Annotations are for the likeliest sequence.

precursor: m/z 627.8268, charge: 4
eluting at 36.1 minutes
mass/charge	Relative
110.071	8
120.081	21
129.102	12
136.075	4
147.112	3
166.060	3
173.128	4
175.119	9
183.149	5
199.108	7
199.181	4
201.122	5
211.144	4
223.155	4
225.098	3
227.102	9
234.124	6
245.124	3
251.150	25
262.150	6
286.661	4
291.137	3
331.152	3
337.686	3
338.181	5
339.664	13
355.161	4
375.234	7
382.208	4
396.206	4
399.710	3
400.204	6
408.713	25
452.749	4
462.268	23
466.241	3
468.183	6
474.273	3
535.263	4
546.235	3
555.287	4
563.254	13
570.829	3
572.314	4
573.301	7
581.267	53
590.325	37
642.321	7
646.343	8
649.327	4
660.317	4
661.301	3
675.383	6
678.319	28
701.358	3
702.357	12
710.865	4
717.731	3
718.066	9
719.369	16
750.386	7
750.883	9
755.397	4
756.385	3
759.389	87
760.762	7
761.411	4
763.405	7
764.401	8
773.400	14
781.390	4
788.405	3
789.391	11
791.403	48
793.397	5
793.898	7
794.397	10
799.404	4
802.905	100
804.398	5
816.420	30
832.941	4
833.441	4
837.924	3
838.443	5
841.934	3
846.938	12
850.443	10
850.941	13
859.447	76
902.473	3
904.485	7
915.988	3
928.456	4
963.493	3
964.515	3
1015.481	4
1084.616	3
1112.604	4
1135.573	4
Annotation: 175.119 = y1 +R, 262.150 = y2 +S, 375.234 = y3 +L, 462.268 = y4 +S, 590.325 = y5 +Q, 719.369 = y6 +E, 816.420 = y7 +P, 408.713 = y7(2+), 963.493 = y8 +F, 1135.573 = y10 +TA, 646.343 = y11(2+) +R, 710.865 = y12(2+) +E, 759.389 = y13(2+) +P, 802.905 = y14(2+) +S, 859.447 = y15(2+) +L, 573.301 = y15(3+), 915.988 = y16(2+) +L, 964.515 = y17(2+) +P, 251.150 = b2 +LH, 338.181 = b3 +S, 466.241 = b4 +Q, 581.267 = b5 +D, 291.137 = b5(2+), 678.319 = b6 +P, 339.664 = b6(2+), 791.403 = b7 +L, 396.206 = b7(2+), 904.485 = b8 +L, 452.749 = b8(2+), 773.400 = b14(2+), 846.938 = b15(2+) +F, 245.124 = y2-NH3, 572.314 = y5-H2O, 286.661 = y5-H2O(2+), 701.358 = y6-H2O, 399.710 = y7-H2O(2+), 400.204 = y7-NH3(2+), 750.386 = y13-H2O(2+), 793.898 = y14-H2O(2+), 794.397 = y14-NH3(2+), 850.443 = y15-H2O(2+), 563.254 = b5-H2O, 331.152 = b6-NH3(2+), 764.401 = b14-H2O(2+), 223.155 = a2, 763.405 = a7, 173.128 = internal-LS-CO, 183.149 = internal-PL-CO, 199.108 = internal-PE-CO, 201.122 = internal-LS, 211.144 = internal-PL, 225.098 = internal-HS, 227.102 = internal-PE, 355.161 = internal-PEQ, 468.183 = internal-HSQD, 555.287 = internal-PERTA, 702.357 = internal-PERTAF, 110.071 = immonium H, 120.081 = immonium F, 750.883 = y13-H2O(2+) 13C, 850.941 = y15-H2O(2+) 13C
Rank 1: LHSQDPLLSPERTAFPEQSLSR (very high)
Modified residues: none | Molecular formula: C109H174N32O36 | Calculated mass: 2507.2769 Da | Bonds covered: 19 of 21 | Measured neutral mass: 2507.278 Da | Residues the ladder does not order: L1-H2, T13-A14

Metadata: Conditions of this sample: run type: standard. The spectra were recorded with HCD fragmentation. Origin: chemical peptide synthesis.